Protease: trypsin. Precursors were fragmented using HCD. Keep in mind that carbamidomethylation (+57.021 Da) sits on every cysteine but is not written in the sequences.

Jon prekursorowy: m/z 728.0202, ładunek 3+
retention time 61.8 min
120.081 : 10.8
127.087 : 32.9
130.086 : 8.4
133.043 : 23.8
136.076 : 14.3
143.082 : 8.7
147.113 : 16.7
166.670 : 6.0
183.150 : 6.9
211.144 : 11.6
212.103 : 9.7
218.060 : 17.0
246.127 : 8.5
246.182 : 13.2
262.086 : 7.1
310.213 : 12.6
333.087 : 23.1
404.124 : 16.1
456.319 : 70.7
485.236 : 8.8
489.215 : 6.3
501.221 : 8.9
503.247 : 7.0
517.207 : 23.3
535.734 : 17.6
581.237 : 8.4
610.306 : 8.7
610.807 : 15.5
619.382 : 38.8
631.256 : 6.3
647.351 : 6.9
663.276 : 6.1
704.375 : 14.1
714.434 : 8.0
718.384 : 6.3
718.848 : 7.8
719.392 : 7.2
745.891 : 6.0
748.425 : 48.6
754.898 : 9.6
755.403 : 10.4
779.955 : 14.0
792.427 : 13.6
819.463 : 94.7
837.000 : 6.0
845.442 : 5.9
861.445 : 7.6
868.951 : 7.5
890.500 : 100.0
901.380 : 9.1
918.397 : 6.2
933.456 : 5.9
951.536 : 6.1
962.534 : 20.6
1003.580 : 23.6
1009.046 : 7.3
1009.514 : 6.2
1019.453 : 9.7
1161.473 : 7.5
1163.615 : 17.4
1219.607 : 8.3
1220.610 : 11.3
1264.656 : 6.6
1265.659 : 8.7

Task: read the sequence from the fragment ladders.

The 3+ precursor ion, m/z 728.0202, has neutral mass 2181.039 Da.

y ladder (C-terminus first), start = water + proton (19.018):
y1 147.113: +128.095 = K
y2 246.182: +99.069 = V
y4 456.319: +210.137 = a gap that could be L/I + P
y5 619.382: +163.063 = Y
y6 748.425: +129.043 = E
y7 819.463: +71.038 = A
y8 890.500: +71.037 = A
y9 1003.580: +113.080 = L/I
y10 1163.615: +160.035 = C(+57.02)
y11 1264.656: +101.041 = T
MH+ exceeds the last y ion by 917.39, corresponding to an unresolved gap

In the b series, reading runs from the N-terminus and begins at a proton (1.007):
b2 218.060: +217.053 = a gap that could be C(+57.02) + G
b3 333.087: +115.027 = D
b4 404.124: +71.037 = A
b5 517.207: +113.083 = L/I
b6 631.256: +114.049 = N
b ion 918.397: +287.141 = a gap that could be M + R, or T + W
b ion 1019.453: +101.056 = T

Partial sequence: [217.053]DALN[287.141]TCLAAEY[210.137]VK. Mass does not tell L from I, so L stands for either.

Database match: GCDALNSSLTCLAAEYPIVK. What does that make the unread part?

- GC(+57.02): calculated 217.052, observed 217.053
- SSL: calculated 287.148, observed 287.141
- PI: calculated 210.137, observed 210.137
Total: 2181.045 Da calculated, 2181.039 Da from the precursor.

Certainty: near certain
Ion assignments: y1 at 147.113; y2 at 246.182; y4 at 456.319; y5 at 619.382; y6 at 748.425; y7 at 819.463; y8 at 890.500; y9 at 1003.580; y10 at 1163.615; y11 at 1264.656; b2 at 218.060; b3 at 333.087; b4 at 404.124; b5 at 517.207; b6 at 631.256; b9 at 918.397; b10 at 1019.453; y1-NH3 at 130.086; b9-NH3 at 901.380; b11-H2O at 1161.473; a5 at 489.215; int(AA) at 143.082; int(PI-CO) at 183.150; int(PI) at 211.144; int(TC) at 262.086; int(PIV) at 310.213; imm(C(cam)) at 133.043; imm(Y) at 136.076; y11 M+1 at 1265.659